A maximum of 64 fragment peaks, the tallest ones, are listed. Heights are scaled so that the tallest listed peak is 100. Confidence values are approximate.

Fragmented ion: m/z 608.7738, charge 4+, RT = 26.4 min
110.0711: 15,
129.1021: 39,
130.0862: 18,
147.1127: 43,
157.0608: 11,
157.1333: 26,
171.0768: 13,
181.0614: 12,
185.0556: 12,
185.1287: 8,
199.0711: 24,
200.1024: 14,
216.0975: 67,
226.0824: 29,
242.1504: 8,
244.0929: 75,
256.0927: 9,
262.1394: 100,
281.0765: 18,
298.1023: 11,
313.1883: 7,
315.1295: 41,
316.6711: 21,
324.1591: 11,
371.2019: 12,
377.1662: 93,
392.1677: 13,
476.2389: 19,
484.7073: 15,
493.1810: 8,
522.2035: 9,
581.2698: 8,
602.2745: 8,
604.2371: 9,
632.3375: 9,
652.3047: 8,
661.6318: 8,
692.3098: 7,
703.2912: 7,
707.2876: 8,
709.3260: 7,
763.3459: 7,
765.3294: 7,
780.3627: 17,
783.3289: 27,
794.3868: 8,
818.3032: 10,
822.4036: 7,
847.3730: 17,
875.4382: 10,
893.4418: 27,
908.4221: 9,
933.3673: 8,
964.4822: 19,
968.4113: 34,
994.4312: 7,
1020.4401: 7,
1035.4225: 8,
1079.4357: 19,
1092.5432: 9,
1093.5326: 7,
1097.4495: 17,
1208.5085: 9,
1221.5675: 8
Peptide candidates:
  NEAIQAAHDSVAQEGQC[Trioxidation]RVDDK, uncertain
Peaks accounted for: imm H 110.0711, y1-H2O 129.1021, y1-NH3 130.0862, y1 147.1127, int AI-CO 157.1333, int AI 185.1287, int QA 200.1024, a2 216.0975, b2-H2O 226.0824, int IQ 242.1504, b2 244.0929, y2 262.1394, b3-NH3 298.1023, int AIQ 313.1883, b3 315.1295, y5²⁺ 316.6711, int RVD 371.2019, y3 377.1662, y6²⁺ 392.1677, y4 476.2389, y8²⁺ 484.7073, int GQC[Trioxidation]R 493.1810, y5 632.3375, y6 783.3289, y8 968.4113, y18-NH3²⁺ 994.4312, b10-NH3 1020.4401, y9-H2O 1079.4357, y9 1097.4495

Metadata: Species listed for the study: Homo sapiens and Mus musculus. The study asks what sacsin, the protein lost in the neurodegenerative ataxia ARSACS, does in neurons. Endogenous sacsin was immunoprecipitated from SH-SY5Y cells differentiated into neurons, with SACS knockout cells as the negative control, to find its interactors. Label-free proteomics compared cerebella of 5-month-old Sacs knockout and wild-type mice (3 each, each injected twice). Proteolysis was carried out with trypsin. Peptide fragmentation: HCD.